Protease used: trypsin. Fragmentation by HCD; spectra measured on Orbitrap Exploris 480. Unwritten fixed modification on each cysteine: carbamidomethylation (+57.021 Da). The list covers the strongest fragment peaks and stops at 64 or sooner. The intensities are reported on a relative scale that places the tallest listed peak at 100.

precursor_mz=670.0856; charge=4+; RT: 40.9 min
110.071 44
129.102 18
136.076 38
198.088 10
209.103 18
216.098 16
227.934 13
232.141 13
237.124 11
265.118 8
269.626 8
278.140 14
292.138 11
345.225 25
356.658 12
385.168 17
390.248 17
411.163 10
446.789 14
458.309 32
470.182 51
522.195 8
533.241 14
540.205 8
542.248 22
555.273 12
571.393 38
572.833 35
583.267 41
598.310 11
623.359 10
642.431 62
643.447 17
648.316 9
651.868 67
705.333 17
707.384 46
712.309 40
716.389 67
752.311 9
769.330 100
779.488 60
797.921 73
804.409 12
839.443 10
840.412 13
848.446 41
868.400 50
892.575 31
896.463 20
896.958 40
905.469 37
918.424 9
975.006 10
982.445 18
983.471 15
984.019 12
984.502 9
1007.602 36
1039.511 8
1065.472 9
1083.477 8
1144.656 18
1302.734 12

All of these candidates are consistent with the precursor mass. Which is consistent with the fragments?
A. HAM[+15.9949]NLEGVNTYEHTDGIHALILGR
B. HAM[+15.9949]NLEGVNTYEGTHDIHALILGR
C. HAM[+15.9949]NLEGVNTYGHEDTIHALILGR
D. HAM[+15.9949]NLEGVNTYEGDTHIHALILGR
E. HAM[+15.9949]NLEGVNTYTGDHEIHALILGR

Candidate B, HAM[+15.9949]NLEGVNTYEGTHDIHALILGR. Matched ions (b and y): 27 for A, 30 for B, 25 for C, 28 for D and 25 for E.

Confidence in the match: 0.99
Ion assignments: [(110.071, "immonium H"), (136.076, "immonium Y"), (198.088, "internal NT-H2O"), (209.103, "b2"), (216.098, "internal NT"), (232.141, "y2"), (237.124, "internal TY-CO"), (265.118, "internal TY"), (292.138, "b5++"), (345.225, "y3"), (356.658, "b6++"), (385.168, "b7++"), (390.248, "y7++"), (411.163, "internal GTHD"), (446.789, "y8++"), (458.309, "y4"), (470.182, "b4"), (533.241, "b10-H2O++"), (542.248, "b10++"), (555.273, "a5"), (571.393, "y5"), (572.833, "y10++"), (583.267, "b5"), (623.359, "y11++"), (642.431, "y6"), (651.868, "y12++"), (705.333, "b7-CH4SO"), (707.384, "y13-H2O++"), (712.309, "b6"), (716.389, "y13++"), (752.311, "b7-NH3"), (769.330, "b7"), (779.488, "y7"), (797.921, "y14++"), (839.443, "y15-H2O++"), (848.446, "y15++"), (868.400, "b8"), (892.575, "y8"), (896.463, "y16-H2O++"), (896.958, "y16-NH3++"), (905.469, "y16++"), (975.006, "y18-NH3++"), (982.445, "b9"), (1007.602, "y9"), (1039.511, "y19-NH3++"), (1065.472, "b10-H2O"), (1144.656, "y10"), (1302.734, "y12")]